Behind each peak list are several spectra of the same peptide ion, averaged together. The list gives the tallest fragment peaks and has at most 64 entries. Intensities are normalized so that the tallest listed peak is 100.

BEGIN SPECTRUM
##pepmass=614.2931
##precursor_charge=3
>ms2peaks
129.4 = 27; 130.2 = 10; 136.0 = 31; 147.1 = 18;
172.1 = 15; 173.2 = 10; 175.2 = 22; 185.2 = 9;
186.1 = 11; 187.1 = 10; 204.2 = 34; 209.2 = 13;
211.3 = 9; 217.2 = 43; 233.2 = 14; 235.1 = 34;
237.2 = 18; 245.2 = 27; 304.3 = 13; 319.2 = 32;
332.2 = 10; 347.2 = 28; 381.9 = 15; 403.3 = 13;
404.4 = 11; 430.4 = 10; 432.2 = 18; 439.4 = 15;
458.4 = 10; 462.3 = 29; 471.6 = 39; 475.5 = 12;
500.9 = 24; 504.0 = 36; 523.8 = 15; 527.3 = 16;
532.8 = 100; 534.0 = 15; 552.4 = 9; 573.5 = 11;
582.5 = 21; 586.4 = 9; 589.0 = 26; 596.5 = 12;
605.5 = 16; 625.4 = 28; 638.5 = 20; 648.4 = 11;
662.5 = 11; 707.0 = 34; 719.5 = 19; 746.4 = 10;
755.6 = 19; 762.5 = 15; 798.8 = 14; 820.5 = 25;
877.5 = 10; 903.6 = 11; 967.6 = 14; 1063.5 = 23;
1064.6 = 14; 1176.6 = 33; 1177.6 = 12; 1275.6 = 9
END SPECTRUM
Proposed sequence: MLSPHVLGEDHYN[Deamidated]TAR
Match confidence: 0.99
Could also be: none
Modified residues: deamidation on N13 | Formula: C79H121N23O26S | Calculated monoisotopic mass: 1839.8574 Da | Backbone bonds with an ion: 12 of 15 | Order not fixed by the main ion series: M1-L2, G8-E9, T14-A15
Peak labels:
175.2  y1
347.2  y3
462.3  y4
625.4  y5
762.5  y6
381.9  y6^2
877.5  y7
439.4  y7^2
1063.5  y9
1176.6  y10
589.0  y10^2
1275.6  y11
638.5  y11^2
707.0  y12^2
471.6  y12^3
755.6  y13^2
245.2  b2
332.2  b3
217.2  a2
504.0  y8^2 or y13^3
798.8  b14^2 or y14^2
136.0  imm. Y
1064.6  y9 isotope
1177.6  y10 isotope

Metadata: The sample comes from Zea mays. The technique used to fragment the peptides was HCD. Fragments were measured at unit resolution, so match them within 0.5 m/z.